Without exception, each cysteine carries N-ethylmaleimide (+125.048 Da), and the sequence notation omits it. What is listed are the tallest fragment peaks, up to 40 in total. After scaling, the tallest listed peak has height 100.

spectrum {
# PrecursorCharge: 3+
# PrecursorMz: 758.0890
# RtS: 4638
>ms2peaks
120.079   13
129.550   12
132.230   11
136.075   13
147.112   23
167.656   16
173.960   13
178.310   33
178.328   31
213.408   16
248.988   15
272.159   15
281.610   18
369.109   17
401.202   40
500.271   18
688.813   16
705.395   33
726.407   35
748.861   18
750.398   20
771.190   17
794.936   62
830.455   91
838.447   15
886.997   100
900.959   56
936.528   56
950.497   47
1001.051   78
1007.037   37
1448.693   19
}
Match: SALEVIAHRPPEEEIEVLLK
Match confidence: 0.99
Mods: none
Formula: C102H170N26O32
Monoisotopic mass: 2271.2474 Da
Cleavages seen: 11 of 19
Peak annotations:
- y(1), 147.112
- b(3), 272.159
- b(4), 401.202
- b(5), 500.271
- y(18)+++, 705.395
- y(12)++, 726.407
- y(13)++, 794.936
- y(14)++, 830.455
- y(15)++, 886.997
- b(16)++, 900.959
- y(16)++, 936.528
- b(17)++, 950.497
- y(17)++, 1001.051
- b(18)++, 1007.037

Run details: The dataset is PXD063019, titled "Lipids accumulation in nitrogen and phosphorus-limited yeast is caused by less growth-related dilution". Species listed for the study: Yarrowia lipolytica and Rhodotorula toruloides. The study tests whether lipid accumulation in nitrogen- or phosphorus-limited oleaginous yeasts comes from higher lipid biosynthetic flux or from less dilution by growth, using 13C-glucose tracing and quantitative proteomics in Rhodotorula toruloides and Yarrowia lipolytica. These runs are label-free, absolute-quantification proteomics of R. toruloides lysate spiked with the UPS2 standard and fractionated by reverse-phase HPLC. Sample details: strain: IFO0880; material: cells; method: label-free data-dependent acquisition, Orbitrap Fusion Lumos. The proteins underwent trypsin digestion. Method used for fragmentation: HCD.